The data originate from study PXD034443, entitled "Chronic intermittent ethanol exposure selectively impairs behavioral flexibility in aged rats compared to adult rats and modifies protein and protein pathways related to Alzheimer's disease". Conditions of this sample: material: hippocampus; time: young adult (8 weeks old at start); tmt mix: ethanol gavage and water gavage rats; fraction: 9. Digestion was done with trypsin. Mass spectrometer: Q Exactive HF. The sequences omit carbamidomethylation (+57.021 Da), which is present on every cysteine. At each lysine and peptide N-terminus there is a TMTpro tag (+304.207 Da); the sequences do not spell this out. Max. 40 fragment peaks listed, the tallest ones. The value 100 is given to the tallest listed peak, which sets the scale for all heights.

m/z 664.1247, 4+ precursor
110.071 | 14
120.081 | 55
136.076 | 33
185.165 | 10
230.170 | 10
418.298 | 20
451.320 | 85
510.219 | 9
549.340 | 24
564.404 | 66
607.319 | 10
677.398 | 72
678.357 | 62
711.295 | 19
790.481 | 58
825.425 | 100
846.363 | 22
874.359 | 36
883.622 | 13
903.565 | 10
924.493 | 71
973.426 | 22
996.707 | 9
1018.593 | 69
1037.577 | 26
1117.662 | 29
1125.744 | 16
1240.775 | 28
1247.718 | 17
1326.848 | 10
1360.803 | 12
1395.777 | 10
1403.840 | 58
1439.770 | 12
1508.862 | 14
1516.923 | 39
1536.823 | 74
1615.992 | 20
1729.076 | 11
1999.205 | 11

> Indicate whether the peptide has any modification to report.
No modifications to list.

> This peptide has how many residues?
The peptide is 19 residues long.

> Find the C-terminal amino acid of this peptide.
Lysine, symbol K.

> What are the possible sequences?
IMQLLDVPPGEESGGYVIK
Certainty: 0.99

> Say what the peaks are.
y1: 451.320
y12: 1536.823
b3: 677.398
b6: 1018.593
y2: 564.404
b4: 790.481
imm Y: 136.076
b7: 1117.662
b2: 549.340
b1: 418.298
y11: 1439.770
b5: 903.565
PPGEE internal: 510.219

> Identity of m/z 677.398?
The identity of the m/z 677.398 peak is b3: the first 3 residues (IMQ), charge 1+.

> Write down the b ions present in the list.
b1, b2, b3, b4, b5, b6 and b7.

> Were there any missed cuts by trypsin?
No missed cleavages.